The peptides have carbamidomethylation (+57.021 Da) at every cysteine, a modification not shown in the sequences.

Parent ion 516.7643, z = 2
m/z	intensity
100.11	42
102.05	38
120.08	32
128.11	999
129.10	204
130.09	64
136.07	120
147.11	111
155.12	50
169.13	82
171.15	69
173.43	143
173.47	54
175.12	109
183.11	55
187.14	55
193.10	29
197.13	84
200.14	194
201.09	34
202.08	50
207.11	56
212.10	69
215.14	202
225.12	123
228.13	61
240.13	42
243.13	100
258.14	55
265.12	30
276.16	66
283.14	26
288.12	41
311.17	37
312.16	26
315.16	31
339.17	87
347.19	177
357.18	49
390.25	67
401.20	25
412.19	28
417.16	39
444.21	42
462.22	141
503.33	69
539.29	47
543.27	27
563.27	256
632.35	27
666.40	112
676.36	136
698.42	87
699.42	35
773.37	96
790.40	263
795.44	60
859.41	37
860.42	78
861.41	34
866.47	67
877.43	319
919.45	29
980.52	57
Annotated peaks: y1 +K (147.11); y2 +E (276.16); y3 +A (347.19); y4 +D (462.22); y5 +T (563.27); y6 +L (676.36); y7 +N (790.40); y8 +S (877.43); b2 +(ac)-IS (243.13); b3 +N (357.18); y1-H2O (129.10); y1-NH3 (130.09); y2-H2O (258.14); y4-H2O (444.21); y7-NH3 (773.37); y8-H2O (859.41); b2-H2O (225.12); b3-H2O (339.17); a1 (128.11); a2 (215.14); int. NL-CO (200.14); int. AE (201.09); int. SN (202.08); int. NL (228.13); int. TDA (288.12); int. TDAE (417.16); E immonium (102.05)
Best match: (ac)-ISNLTDAEK, 0.85
Mods: acetylation on the N-terminus | Calculated monoisotopic mass: 1031.5135 Da | Precursor mass error: +0.5 ppm | Matched intensity: 66% | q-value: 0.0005 | Organism: Fusobacterium nucleatum

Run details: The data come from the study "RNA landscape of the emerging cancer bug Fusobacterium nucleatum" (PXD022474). The sample material stems from Fusobacterium nucleatum subsp. nucleatum ATCC 23726. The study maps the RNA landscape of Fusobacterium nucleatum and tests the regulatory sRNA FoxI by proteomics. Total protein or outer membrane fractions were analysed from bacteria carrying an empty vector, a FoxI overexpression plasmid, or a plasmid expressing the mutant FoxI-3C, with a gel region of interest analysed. Conditions of this sample: strain: ATCC 23726. Proteins were proteolysed with trypsin. Instrument = Orbitrap Fusion; fragmentation = HCD.